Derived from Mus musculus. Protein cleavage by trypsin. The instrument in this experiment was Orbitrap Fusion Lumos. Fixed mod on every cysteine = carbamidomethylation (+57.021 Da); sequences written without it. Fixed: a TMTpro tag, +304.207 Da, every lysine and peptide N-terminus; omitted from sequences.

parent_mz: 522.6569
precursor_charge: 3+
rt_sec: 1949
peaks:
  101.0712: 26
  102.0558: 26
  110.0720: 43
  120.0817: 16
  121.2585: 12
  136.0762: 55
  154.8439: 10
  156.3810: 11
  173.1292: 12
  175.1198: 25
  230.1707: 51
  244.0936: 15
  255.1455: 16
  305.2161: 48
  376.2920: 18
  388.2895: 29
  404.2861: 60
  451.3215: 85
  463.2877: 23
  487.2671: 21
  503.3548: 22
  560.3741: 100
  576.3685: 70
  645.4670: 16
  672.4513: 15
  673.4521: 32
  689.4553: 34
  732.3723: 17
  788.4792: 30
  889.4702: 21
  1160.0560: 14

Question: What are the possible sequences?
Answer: VVGLDQQAK - near certain

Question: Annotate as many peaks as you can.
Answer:
mz,ion
560.3741,b3
451.3215,y1
404.2861,b1
305.2161,whole tag
673.4521,b4
788.4792,b5
101.0712,imm Q
503.3548,b2
376.2920,a1
645.4670,a4